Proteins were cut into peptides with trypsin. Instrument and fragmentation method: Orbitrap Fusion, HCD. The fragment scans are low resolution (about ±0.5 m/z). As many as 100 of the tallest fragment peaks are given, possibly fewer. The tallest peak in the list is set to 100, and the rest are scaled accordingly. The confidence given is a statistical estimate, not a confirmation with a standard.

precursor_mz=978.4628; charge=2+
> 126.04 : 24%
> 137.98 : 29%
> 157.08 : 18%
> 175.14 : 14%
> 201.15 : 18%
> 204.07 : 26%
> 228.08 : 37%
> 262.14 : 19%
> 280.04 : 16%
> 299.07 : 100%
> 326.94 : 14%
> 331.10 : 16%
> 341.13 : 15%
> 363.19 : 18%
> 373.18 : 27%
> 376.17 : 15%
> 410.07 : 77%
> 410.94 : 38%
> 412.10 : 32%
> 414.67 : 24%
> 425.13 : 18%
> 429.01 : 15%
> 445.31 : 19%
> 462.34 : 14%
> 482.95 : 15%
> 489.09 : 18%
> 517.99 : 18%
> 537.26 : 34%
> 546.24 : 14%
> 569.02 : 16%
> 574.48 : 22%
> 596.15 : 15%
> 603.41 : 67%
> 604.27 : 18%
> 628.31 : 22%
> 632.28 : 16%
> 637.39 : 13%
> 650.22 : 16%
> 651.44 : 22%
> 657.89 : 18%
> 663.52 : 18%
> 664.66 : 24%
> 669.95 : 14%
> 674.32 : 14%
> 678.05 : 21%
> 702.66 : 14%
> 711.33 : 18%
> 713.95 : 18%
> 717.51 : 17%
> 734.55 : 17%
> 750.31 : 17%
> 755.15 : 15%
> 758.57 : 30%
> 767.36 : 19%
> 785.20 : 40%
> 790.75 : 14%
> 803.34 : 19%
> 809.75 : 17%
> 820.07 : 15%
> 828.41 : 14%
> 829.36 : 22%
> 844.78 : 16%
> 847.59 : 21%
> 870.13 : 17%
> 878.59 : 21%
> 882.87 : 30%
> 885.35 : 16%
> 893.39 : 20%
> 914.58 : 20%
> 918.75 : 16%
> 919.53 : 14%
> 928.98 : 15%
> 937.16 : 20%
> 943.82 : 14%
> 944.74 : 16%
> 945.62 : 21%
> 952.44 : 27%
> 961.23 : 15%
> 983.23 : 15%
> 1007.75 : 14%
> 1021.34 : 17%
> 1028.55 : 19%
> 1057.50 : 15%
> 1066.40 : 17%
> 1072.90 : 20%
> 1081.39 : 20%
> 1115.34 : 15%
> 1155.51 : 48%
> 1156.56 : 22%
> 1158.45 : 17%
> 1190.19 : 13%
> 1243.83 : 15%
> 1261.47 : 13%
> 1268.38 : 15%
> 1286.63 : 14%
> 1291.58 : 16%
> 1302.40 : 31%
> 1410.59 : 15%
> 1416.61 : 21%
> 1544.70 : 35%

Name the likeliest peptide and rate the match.
- LNAIQNFGSM(ox)DVLC(pam)TDK (probable, 90%)

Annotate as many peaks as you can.
  262.14 y2
  363.19 y3
  537.26 y4
  650.22 y5
  1155.51 y10
  1302.40 y11
  1416.61 y12
  1544.70 y13
  829.36 y14(2+)
  228.08 b2
  299.07 b3
  945.62 b9
  632.28 y5-H2O
  1081.39 y9-NH3
  637.39 b6-NH3
  1156.56 y10 isotope

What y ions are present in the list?
y2, y3, y4, y5, y10, y11, y12, y13 and y14.

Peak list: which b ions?
b2, b3 and b9.

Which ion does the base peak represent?
m/z: 299.07 | Ion: b3 | Description: the first 3 residues (LNA), charge 1+